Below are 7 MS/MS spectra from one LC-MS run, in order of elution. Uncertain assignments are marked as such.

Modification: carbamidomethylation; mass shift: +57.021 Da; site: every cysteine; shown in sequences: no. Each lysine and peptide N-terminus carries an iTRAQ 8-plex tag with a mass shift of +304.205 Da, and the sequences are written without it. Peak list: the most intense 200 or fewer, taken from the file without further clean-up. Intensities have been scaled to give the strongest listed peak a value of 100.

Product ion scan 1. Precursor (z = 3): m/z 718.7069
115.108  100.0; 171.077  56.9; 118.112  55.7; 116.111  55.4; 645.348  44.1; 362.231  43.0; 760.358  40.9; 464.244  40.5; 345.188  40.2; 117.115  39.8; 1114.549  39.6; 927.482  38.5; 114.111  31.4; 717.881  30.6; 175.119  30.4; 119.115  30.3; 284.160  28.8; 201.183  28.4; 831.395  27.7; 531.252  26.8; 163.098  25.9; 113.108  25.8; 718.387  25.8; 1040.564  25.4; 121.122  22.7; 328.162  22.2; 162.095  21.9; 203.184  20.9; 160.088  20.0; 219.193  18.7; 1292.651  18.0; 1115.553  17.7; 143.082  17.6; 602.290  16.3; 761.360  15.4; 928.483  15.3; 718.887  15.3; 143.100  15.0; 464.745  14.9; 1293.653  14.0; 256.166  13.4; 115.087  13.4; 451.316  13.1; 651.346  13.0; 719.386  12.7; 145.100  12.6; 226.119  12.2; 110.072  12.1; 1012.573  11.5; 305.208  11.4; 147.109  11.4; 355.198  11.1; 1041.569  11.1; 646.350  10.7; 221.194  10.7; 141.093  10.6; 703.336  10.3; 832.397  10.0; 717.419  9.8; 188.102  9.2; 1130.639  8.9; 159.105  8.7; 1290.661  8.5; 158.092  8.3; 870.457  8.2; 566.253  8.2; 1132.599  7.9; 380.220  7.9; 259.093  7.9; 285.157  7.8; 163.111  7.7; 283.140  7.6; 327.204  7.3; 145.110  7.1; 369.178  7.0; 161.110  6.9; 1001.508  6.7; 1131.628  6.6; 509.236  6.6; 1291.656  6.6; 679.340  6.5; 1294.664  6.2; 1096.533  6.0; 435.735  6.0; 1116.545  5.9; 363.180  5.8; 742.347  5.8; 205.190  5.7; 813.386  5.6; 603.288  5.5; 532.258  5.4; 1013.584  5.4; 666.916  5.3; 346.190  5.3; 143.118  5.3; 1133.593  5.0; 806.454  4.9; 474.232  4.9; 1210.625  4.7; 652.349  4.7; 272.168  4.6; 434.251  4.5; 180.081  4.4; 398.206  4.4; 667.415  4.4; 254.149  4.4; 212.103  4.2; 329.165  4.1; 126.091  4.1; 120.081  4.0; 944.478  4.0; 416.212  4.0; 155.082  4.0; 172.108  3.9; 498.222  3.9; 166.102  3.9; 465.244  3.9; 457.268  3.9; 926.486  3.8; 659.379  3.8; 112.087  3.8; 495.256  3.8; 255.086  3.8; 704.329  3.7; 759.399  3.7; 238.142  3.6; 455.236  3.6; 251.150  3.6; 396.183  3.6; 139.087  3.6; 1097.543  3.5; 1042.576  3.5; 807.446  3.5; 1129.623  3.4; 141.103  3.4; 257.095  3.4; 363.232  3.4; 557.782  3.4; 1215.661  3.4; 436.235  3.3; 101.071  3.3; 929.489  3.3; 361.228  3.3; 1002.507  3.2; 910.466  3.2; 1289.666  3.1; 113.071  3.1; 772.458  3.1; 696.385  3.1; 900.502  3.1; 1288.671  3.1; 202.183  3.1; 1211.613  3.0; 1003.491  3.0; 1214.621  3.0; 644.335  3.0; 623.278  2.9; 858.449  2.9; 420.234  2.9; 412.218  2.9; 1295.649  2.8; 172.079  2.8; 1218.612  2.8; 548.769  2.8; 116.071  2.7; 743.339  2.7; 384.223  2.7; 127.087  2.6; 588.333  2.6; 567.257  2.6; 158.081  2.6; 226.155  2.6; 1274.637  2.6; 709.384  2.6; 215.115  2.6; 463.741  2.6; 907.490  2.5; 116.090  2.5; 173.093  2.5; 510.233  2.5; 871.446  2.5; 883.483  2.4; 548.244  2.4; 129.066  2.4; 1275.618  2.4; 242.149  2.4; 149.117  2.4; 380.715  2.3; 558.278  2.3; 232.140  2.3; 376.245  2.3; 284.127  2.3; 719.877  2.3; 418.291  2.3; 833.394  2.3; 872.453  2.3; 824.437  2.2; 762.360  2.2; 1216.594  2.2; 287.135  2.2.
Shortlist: {"GP(ox)P(ox)GPQGLP(ox)GLAGTAGEP(ox)GR": "likely"}
Peak identities: 115.108 is reporter ion; 118.112 is reporter ion; 116.111 is reporter ion; 645.348 is b4; 362.231 is b1; 760.358 is y8; 345.188 is y3; 117.115 is reporter ion; 1114.549 is y12; 927.482 is b7; 114.111 is reporter ion; 175.119 is y1; 119.115 is reporter ion; 284.160 is internal GLP(ox); 831.395 is y9; 531.252 is y5; 113.108 is reporter ion; 1040.564 is b8; 121.122 is reporter ion; 328.162 is y3-NH3; 1115.553 is y12 M+1; 602.290 is y6; 761.360 is y8 M+1; 928.483 is b7 M+1; 1012.573 is a8; 355.198 is internal P(ox)GLA; 1041.569 is b8 M+1; 646.350 is b4 M+1; 703.336 is y7; 832.397 is y9 M+1; 158.092 is y1-NH3; 870.457 is b6; 566.253 is internal P(ox)P(ox)GPQG; 283.140 is internal GPQ; 1001.508 is y11; 509.236 is internal P(ox)P(ox)GPQ; 1096.533 is y12-H2O; 742.347 is y8-H2O; 813.386 is y9-H2O; 603.288 is y6 M+1; 532.258 is y5 M+1; 1013.584 is a8 M+1; 346.190 is y3 M+1; 474.232 is y4; 1210.625 is b10; 329.165 is y3-NH3 M+1; 944.478 is y10; 457.268 is b2-H2O; 112.087 is R-NH3 immonium; 1097.543 is y12-H2O M+1; 1042.576 is b8 M+2; 363.232 is b1 M+1; 557.782 is y12^2; 101.071 is Q immonium; 929.489 is b7 M+2; 1002.507 is y11 M+1; 910.466 is b7-NH3; 412.218 is internal QGLP(ox); 548.769 is y12-H2O^2; 743.339 is y8-NH3; 588.333 is b3; 567.257 is internal P(ox)P(ox)GPQG M+1; 215.115 is y2-NH3; 463.741 is y10-H2O^2; 242.149 is internal GLA; 558.278 is y12^2 M+1; 232.140 is y2; 284.127 is internal P(ox)P(ox)G; 833.394 is y9 M+2; 762.360 is y8 M+2; 287.135 is internal GTAG

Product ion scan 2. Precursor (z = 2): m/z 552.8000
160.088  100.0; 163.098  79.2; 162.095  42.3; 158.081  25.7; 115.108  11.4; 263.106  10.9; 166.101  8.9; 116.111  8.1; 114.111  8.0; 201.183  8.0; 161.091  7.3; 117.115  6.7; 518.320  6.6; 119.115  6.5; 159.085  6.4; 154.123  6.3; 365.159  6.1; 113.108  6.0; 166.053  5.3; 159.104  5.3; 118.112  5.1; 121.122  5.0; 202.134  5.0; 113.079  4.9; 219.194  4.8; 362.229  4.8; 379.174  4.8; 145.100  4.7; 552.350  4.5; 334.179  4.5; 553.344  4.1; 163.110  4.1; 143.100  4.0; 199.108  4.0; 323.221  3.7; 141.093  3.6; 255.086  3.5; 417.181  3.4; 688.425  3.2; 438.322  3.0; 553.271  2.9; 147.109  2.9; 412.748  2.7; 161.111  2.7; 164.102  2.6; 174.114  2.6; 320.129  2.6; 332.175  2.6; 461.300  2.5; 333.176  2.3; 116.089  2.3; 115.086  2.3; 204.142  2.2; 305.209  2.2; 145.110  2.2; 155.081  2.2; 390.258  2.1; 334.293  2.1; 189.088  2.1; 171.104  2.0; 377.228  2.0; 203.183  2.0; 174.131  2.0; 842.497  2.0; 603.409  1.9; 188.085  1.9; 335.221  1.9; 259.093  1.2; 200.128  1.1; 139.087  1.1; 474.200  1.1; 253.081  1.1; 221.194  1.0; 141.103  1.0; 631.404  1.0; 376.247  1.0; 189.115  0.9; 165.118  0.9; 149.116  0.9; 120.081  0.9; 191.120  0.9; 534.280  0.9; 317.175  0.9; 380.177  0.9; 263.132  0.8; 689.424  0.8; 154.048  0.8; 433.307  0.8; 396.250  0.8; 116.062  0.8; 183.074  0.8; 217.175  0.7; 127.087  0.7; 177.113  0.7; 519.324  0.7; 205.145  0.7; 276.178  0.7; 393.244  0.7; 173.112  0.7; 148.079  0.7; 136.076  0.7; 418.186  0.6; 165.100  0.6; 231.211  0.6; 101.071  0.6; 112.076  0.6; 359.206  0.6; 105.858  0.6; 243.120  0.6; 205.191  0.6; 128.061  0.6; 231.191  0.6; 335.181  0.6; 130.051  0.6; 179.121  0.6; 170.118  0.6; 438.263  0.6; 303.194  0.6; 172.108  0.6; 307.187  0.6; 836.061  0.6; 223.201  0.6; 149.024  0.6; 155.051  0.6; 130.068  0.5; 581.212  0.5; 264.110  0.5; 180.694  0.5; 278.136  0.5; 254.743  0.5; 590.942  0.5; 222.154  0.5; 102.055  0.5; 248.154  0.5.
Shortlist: {"GVGLGPGPM(ox)": "probable"}
Calculated monoisotopic mass: 1103.5952 Da
Bonds covered: 8 of 8
Peak identities: 115.108 is reporter ion; 263.106 is y2; 116.111 is reporter ion; 114.111 is reporter ion; 117.115 is reporter ion; 518.320 is b3; 119.115 is reporter ion; 113.108 is reporter ion; 166.053 is y1; 118.112 is reporter ion; 121.122 is reporter ion; 362.229 is b1; 199.108 is y2-CH4SO; 417.181 is y4; 688.425 is b5; 320.129 is y3; 461.300 is b2; 305.209 is intact tag; 842.497 is b7; 603.409 is a4; 474.200 is y5; 631.404 is b4; 689.424 is b5 M+1; 433.307 is a2; 519.324 is b3 M+1; 418.186 is y4 M+1; 264.110 is y2 M+1; 102.055 is y1-CH4SO

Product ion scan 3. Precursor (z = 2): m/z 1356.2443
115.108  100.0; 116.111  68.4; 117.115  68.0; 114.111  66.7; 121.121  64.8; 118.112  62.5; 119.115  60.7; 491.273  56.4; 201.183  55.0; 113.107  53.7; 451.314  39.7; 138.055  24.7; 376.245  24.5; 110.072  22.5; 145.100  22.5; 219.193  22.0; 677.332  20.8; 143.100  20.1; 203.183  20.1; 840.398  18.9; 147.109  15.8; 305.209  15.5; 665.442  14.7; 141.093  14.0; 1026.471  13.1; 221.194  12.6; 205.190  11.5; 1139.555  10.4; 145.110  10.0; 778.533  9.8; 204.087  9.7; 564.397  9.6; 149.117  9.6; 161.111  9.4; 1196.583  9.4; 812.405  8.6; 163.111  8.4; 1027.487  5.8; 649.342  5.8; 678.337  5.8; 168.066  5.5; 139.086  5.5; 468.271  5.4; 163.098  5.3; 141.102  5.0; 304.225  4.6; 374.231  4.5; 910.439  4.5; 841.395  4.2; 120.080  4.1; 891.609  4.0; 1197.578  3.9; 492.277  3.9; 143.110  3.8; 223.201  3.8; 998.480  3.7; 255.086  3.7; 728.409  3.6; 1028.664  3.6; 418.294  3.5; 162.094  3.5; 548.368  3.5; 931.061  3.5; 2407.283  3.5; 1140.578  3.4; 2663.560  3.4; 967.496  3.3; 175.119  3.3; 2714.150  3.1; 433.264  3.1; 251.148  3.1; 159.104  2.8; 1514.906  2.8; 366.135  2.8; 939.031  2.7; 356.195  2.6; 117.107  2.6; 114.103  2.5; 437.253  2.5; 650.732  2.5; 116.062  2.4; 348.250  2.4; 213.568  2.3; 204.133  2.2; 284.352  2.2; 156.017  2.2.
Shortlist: {"ADGEYWLGLQNMHLLTLK isolated at M+1": "confident"}
Calculated monoisotopic mass: 2709.4774 Da
Bonds covered: 13 of 17
Peak identities: 115.108 is reporter ion; 116.111 is reporter ion; 117.115 is reporter ion; 114.111 is reporter ion; 121.121 is reporter ion; 118.112 is reporter ion; 119.115 is reporter ion; 491.273 is b2; 113.107 is reporter ion; 451.314 is y1; 376.245 is b1; 110.072 is H immonium; 677.332 is b4; 840.398 is b5; 305.209 is intact tag; 665.442 is y3; 1026.471 is b6; 1139.555 is b7; 778.533 is y4; 564.397 is y2; 1196.583 is b8; 812.405 is a5; 649.342 is a4; 678.337 is b4 M+1; 910.439 is b13^2; 841.395 is b5 M+1; 891.609 is y5; 1197.578 is b8 M+1; 492.277 is b2 M+1; 998.480 is a6; 1028.664 is y6; 1514.906 is y10; 117.107 is reporter ion; 114.103 is reporter ion; 348.250 is a1

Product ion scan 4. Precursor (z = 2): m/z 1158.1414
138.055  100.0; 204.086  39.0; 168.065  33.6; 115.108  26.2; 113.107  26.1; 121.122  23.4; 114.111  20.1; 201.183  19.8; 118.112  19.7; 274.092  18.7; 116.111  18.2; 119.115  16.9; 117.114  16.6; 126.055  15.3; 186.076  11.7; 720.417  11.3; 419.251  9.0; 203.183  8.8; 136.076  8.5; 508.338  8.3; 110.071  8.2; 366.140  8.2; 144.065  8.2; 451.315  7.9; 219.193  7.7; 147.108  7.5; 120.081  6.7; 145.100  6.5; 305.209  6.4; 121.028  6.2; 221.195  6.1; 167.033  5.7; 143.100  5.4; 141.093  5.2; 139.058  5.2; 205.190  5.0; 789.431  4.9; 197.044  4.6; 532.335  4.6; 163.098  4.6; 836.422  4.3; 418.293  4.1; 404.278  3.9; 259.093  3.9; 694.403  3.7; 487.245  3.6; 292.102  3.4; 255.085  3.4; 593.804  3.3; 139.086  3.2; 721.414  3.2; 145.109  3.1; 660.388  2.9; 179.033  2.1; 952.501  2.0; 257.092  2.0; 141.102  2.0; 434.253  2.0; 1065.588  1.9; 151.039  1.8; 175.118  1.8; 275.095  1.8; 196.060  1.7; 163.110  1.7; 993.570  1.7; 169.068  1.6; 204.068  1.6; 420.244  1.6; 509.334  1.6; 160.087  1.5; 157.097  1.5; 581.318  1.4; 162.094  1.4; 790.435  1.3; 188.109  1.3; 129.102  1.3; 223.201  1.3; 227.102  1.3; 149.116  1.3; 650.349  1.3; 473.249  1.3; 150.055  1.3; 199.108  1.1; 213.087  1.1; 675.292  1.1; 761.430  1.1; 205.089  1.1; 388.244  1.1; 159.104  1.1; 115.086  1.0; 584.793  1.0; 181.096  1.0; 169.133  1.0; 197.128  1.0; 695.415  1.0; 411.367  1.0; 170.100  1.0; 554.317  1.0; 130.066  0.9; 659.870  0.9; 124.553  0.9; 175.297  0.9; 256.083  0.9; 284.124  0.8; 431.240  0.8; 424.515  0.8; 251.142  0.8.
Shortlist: {"NIQEYLSILTDPDGK isolated at M+1": "likely"}
Peak identities: 115.108 is reporter ion; 113.107 is reporter ion; 121.122 is reporter ion; 114.111 is reporter ion; 118.112 is reporter ion; 116.111 is reporter ion; 119.115 is reporter ion; 117.114 is reporter ion; 720.417 is y4; 419.251 is b1; 136.076 is Y immonium; 508.338 is y2; 451.315 is y1; 305.209 is intact tag; 789.431 is b4; 532.335 is b2; 721.414 is y4 M+1; 660.388 is b3; 952.501 is b5; 1065.588 is b6; 790.435 is b4 M+1

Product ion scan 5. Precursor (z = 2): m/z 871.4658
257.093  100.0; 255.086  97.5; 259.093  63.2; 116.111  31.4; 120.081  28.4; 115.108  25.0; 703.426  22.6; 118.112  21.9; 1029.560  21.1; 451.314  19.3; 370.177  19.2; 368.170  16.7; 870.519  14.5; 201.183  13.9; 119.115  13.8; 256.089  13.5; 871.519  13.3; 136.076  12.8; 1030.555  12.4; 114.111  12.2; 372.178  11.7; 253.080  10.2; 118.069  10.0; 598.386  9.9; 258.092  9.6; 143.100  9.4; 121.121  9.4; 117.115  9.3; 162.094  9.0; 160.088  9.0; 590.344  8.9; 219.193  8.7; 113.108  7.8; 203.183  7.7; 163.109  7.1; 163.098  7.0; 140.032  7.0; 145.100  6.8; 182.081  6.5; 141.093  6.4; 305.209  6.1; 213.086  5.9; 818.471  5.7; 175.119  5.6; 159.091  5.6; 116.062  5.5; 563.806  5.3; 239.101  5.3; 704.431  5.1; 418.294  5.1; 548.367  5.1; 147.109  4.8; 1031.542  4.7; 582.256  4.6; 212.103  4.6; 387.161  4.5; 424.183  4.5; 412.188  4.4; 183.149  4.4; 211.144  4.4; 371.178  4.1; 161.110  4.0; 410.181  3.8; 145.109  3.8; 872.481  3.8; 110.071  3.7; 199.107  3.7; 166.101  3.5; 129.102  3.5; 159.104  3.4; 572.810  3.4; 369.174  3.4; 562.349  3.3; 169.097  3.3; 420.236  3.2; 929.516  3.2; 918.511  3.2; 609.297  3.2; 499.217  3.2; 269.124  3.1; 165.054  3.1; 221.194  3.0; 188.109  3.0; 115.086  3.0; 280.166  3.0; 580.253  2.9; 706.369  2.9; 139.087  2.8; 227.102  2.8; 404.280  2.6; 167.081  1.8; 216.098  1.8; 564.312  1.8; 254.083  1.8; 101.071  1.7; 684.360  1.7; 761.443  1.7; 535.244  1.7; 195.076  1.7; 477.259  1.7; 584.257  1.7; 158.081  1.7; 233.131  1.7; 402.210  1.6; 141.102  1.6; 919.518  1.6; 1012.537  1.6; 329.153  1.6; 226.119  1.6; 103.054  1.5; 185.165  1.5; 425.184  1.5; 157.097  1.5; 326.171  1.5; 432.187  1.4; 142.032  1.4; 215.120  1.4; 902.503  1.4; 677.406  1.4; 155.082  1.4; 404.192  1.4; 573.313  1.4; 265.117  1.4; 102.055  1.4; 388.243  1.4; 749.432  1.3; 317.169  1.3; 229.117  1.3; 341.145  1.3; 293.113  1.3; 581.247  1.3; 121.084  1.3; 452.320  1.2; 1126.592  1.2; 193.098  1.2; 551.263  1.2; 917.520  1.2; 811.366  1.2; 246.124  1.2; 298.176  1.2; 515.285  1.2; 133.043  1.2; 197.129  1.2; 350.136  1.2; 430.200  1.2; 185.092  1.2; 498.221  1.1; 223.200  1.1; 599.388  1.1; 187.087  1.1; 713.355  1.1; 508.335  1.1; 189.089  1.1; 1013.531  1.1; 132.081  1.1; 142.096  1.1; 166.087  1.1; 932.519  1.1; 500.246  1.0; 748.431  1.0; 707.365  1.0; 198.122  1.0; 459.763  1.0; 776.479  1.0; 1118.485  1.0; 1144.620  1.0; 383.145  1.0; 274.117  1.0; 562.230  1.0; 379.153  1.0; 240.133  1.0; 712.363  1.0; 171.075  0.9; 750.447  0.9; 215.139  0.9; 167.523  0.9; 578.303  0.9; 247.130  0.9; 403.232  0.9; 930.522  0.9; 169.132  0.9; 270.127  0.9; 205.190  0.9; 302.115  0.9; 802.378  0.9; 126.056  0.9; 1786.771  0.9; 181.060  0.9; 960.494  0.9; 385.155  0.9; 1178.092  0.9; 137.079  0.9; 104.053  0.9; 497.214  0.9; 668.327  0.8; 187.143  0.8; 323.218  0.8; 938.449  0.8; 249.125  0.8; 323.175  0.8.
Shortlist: {"DGLLPENTFIVGY": "possible"}
Peak identities: 116.111 is reporter ion; 115.108 is reporter ion; 703.426 is b4; 118.112 is reporter ion; 119.115 is reporter ion; 136.076 is Y immonium; 114.111 is reporter ion; 121.121 is reporter ion; 117.115 is reporter ion; 590.344 is b3; 113.108 is reporter ion; 182.081 is y1; 305.209 is intact tag; 239.101 is y2; 704.431 is b4 M+1; 562.349 is a3; 420.236 is b1; 929.516 is b6; 477.259 is b2; 102.055 is E immonium; 1126.592 is b8-H2O; 1144.620 is b8; 930.522 is b6 M+1; 137.079 is Y immonium M+1

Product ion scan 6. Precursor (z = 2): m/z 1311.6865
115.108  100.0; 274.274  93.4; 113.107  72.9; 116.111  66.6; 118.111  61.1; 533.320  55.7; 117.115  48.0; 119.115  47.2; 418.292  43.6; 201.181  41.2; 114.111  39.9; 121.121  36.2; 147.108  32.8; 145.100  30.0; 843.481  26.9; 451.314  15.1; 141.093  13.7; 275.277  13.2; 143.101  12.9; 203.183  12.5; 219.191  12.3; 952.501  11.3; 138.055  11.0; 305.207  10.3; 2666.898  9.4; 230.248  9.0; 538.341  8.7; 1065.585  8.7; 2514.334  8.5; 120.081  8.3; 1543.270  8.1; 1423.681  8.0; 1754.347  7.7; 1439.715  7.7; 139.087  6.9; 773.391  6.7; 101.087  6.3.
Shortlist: {"LDFTGNLIEDIEDGTFSK": "probable"}
Calculated monoisotopic mass: 2621.3686 Da
Bonds covered: 7 of 17
Peak identities: 115.108 is reporter ion; 113.107 is reporter ion; 116.111 is reporter ion; 118.111 is reporter ion; 533.320 is b2; 117.115 is reporter ion; 119.115 is reporter ion; 418.292 is b1; 114.111 is reporter ion; 121.121 is reporter ion; 843.481 is y5; 451.314 is y1; 952.501 is b6; 305.207 is intact tag; 538.341 is y2; 1065.585 is b7

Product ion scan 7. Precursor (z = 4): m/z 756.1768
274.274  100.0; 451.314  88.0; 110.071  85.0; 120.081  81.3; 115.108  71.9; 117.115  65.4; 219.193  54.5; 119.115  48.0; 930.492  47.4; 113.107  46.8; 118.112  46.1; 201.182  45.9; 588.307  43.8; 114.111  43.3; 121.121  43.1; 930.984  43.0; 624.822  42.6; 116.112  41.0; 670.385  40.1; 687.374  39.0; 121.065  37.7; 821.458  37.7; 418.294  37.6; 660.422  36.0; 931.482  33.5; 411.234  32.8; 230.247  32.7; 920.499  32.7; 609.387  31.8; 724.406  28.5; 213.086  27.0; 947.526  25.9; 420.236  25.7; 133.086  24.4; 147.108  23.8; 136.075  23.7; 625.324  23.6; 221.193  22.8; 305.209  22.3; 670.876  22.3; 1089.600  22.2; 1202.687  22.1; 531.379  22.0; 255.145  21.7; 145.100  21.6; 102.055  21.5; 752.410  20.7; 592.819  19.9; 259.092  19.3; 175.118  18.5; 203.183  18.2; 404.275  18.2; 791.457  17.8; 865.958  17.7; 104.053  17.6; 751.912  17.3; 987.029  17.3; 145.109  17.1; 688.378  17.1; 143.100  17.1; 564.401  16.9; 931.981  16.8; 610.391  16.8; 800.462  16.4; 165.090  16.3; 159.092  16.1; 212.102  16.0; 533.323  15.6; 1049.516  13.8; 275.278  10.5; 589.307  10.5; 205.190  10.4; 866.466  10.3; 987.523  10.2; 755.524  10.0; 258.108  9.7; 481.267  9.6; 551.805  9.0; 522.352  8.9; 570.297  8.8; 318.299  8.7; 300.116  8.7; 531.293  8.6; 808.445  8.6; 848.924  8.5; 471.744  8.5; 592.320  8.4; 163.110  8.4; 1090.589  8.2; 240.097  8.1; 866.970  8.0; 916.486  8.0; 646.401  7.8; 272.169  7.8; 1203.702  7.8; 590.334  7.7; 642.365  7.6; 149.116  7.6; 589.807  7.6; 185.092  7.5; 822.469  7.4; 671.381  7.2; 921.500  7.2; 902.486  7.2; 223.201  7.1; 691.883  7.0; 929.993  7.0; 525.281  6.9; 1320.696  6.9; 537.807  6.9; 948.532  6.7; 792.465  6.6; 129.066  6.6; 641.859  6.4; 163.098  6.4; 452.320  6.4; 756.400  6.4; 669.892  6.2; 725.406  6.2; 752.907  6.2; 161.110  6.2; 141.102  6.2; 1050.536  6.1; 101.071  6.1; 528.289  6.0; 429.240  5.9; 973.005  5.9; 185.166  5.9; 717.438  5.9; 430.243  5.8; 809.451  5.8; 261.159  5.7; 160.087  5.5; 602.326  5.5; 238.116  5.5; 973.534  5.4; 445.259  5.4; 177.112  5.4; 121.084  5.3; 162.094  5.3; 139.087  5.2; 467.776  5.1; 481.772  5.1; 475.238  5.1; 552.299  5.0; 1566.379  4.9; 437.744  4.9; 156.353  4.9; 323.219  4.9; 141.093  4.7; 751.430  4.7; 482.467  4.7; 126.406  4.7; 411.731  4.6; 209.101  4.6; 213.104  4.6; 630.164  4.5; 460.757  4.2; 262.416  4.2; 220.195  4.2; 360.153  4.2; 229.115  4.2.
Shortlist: {"DILATN(deam)GVIHYIDELLIPDSAK isolated at M+2": "probable"}
Calculated monoisotopic mass: 3018.6739 Da
Bonds covered: 18 of 21
Peak identities: 451.314 is y1; 110.071 is H immonium; 115.108 is reporter ion; 117.115 is reporter ion; 119.115 is reporter ion; 930.492 is b14^2; 113.107 is reporter ion; 118.112 is reporter ion; 114.111 is reporter ion; 121.121 is reporter ion; 116.112 is reporter ion; 670.385 is b10^2; 821.458 is y5; 411.234 is y5^2; 609.387 is y3; 724.406 is y4; 420.236 is b1; 136.075 is Y immonium; 305.209 is intact tag; 1089.600 is b8; 1202.687 is b9; 102.055 is E immonium; 752.410 is b11^2 M+1; 865.958 is b13^2; 751.912 is b11^2; 987.029 is b15^2; 610.391 is y3 M+1; 800.462 is b5-H2O; 533.323 is b2; 866.466 is b13^2 M+1; 987.523 is b15^2 M+1; 522.352 is y2; 300.116 is internal PDS; 808.445 is b12^2; 866.970 is b13^2 M+2; 916.486 is b6-NH3; 646.401 is b3; 822.469 is y5 M+1; 452.320 is y1 M+1; 725.406 is y4 M+1; 752.907 is b11^2 M+2; 717.438 is b4; 467.776 is y6^2

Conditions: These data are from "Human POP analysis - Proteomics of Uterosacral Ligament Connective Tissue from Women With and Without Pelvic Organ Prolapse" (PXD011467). Source organism: Homo sapiens. Experimental condition: material: uterosacral ligament connective tissue. Cleaved with trypsin. MS used: Q Exactive.